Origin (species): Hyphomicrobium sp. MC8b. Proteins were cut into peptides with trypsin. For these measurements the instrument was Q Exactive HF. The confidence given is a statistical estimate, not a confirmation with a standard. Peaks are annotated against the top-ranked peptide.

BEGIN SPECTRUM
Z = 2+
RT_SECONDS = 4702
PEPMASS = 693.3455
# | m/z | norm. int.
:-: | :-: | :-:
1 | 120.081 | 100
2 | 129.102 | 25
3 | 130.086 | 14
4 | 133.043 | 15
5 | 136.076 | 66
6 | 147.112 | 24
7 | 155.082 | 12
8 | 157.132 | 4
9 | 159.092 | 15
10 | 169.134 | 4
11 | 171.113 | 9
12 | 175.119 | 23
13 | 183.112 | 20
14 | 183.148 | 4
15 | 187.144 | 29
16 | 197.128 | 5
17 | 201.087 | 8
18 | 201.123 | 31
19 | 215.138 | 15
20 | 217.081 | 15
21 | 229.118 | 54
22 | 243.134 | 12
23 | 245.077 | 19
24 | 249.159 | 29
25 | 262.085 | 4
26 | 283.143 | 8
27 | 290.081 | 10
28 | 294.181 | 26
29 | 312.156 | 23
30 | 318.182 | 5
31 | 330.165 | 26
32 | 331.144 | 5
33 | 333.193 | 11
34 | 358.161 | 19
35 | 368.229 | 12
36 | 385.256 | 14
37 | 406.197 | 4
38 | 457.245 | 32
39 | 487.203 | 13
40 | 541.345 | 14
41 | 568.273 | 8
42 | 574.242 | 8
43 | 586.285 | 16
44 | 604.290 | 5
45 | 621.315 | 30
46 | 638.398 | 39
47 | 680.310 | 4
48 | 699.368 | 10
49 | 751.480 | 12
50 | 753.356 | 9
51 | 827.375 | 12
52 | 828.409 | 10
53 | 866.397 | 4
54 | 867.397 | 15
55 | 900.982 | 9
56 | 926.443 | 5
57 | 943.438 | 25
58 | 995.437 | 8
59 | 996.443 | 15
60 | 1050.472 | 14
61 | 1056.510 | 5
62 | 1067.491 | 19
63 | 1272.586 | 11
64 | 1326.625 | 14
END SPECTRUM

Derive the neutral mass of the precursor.
Computed: 1384.676 Da. Method: (m/z − 1.00728) × 2.

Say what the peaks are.
147.112	y1 +K
294.181	y2 +F
457.245	y3 +Y
586.285	y4 +E
699.368	y5 +I
828.409	y6 +E
943.438	y7 +D
1272.586	y10 +DTL
229.118	b2 +ID
330.165	b3 +T
129.102	y1-H2O
130.086	y1-NH3
568.273	y4-H2O
406.197	y6-NH3++
312.156	b3-H2O
201.123	a2
187.144	int. TL-CO
197.128	int. TL-H2O
215.138	int. TL
217.081	int. DT
243.134	int. EI
245.077	int. DE
358.161	int. LDE
487.203	int. DEIE
120.081	immonium F
136.076	immonium Y

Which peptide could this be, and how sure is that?
IDTLDEIEYFK
ID confidence: high

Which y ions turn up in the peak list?
y1, y2, y3, y4, y5, y6, y7 and y10.

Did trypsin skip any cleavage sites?
No missed cleavages.